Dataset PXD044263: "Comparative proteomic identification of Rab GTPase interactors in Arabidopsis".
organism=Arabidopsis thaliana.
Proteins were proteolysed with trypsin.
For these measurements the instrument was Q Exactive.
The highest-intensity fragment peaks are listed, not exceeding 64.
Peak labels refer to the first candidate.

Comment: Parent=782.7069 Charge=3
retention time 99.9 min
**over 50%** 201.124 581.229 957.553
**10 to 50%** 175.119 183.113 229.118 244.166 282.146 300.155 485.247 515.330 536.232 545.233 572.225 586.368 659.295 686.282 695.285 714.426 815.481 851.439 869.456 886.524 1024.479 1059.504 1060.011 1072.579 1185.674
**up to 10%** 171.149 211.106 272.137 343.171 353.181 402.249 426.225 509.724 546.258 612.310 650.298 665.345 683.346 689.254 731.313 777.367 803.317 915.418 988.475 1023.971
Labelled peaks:
175.119: y1
201.124: a2
211.106: b2-18
229.118: b2
272.137: y2-17
282.146: b3-18
300.155: b3
353.181: b4-18
402.249: y3
515.330: y4
586.368: y5
714.426: y6
815.481: y7
886.524: y8
957.553: y9
988.475: y18(2+)
1023.971: y19(2+)
1059.504: y20(2+)
1060.011: y20(2+) iso1
1072.579: y10
1185.674: y11
Candidate sequences:
#1 EVAAFAQFGSDLDAATQALLNR, carrying a calcium ion in place of two protons (+37.947 Da) at an undetermined site | probable, 90%
Measured neutral mass: 2345.099 Da